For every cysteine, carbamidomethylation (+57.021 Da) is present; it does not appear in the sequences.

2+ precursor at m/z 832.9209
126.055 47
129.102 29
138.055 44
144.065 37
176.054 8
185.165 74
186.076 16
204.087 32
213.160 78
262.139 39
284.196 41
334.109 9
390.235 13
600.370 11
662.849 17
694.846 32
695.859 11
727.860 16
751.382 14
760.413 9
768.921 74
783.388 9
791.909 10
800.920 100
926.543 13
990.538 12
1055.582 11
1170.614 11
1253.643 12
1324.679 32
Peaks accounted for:
- 262.139: y2 +DK
- 390.235: y3 +K
- 600.370: y5 +PI
- 990.538: y8 +SM[Oxidation]R
- 783.388: y13^2
- 213.160: b2 +VL
- 284.196: b3 +A
- 129.102: y1-18
- 926.543: y8-64
- 1055.582: y9-64
- 1170.614: y10-64
- 751.382: y13-64^2
- 185.165: a2
- 800.920: p-64^2
- 334.109: int. AM[Oxidation]D
Peptide: VLAM[Oxidation]DESM[Oxidation]RPIKDK (0.99)
Molecular formula: C69H121N19O24S2
Theoretical neutral mass: 1663.8273 Da
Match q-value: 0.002

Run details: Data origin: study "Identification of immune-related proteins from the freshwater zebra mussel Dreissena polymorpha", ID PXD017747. The biological material was derived from Dreissena polymorpha. Proteins were digested with trypsin. Instrument used: Q Exactive HF.